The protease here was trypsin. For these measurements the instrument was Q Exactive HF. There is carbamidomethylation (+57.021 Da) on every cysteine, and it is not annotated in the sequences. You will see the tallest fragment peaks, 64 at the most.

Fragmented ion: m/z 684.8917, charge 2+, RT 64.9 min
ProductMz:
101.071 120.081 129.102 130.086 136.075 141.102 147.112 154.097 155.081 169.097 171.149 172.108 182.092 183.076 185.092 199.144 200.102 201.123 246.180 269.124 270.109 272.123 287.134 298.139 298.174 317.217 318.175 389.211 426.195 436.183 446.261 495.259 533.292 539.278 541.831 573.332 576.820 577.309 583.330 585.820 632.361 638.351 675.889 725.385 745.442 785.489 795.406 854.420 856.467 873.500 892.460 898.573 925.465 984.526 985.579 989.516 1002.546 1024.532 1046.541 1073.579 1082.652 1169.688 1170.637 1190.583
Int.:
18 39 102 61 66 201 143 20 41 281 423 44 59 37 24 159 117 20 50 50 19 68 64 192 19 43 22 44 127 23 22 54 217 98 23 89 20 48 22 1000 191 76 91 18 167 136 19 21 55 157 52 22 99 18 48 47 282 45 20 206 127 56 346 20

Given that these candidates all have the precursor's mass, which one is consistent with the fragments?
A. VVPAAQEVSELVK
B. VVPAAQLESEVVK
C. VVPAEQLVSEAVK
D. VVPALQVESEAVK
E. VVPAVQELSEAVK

Select C (VVPAEQLVSEAVK). In terms of matched b and y ions, the counts are 7 for A, 8 for B, 13 for C, 10 for D and 10 for E.

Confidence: 0.99
Peak annotations: y(11) 2+ at 585.82, a(2) at 171.15, y(11) at 1170.64, y(9) at 1002.55, internal PA at 169.10, y(5) at 533.29, y(10) at 1073.58, internal PA-CO at 141.10, internal PAE at 298.14, y(6) at 632.36, y(7) at 745.44, b(2) at 199.14, y(8) at 873.50, y(1) at 147.11, internal PAEQ at 426.20, y(1)-H2O at 129.10, internal PAEQL at 539.28, parent-H2O 2+ at 675.89, internal PAEQLV at 638.35, y(1)-NH3 at 130.09, y(8)-NH3 at 856.47, y(2) at 246.18, y(11)-NH3 2+ at 577.31, y(3) at 317.22, y(4) at 446.26, y(11)-H2O 2+ at 576.82, y(9)-H2O at 984.53, Imm-Q at 101.07